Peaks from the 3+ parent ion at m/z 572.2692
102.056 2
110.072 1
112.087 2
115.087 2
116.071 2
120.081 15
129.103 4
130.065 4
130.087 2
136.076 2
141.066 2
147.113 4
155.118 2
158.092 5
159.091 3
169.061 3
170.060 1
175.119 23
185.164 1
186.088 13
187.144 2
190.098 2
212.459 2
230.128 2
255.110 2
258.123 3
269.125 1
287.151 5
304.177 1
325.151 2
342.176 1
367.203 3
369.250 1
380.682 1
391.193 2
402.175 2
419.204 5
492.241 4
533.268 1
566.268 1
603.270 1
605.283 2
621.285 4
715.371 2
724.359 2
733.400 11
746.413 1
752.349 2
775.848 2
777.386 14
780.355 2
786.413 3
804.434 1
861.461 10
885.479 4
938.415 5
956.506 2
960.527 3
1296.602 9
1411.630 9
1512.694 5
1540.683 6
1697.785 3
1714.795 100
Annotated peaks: 175.12 y1; 391.19 y3; 492.24 y4; 621.29 y5; 777.39 y6; 1296.60 y10; 304.18 b2; 419.20 b3; 605.28 b4; 752.35 b5; 938.42 b7; 1411.63 b11; 1540.68 b12; 158.09 y1-NH3; 603.27 y5-H2O; 380.68 y6-NH3 2+; 775.85 y12-NH3 2+; 287.15 b2-NH3; 402.18 b3-NH3; 724.36 a5; 1512.69 a12; 566.27 prec-H2O 3+; 1714.80 prec; 102.06 immonium E; 112.09 immonium R-NH3; 120.08 immonium F; 159.09 immonium W
Interpretation: FRDWFADRETSER
How sure: high
Molecular formula: C75H107N23O24
Calculated monoisotopic mass: 1713.7859 Da
Error: -0.1 ppm
Explained intensity: 69%
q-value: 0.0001
From protein: Lactate utilization protein B (lutB, O07021)
Position in protein: 462-474

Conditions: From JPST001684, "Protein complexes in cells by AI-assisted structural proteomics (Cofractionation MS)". In terms of species, the sample is from Bacillus subtilis subsp. subtilis str. 168. Recorded for this sample: strain: 168. Proteins were digested with trypsin. Instrument = Q Exactive.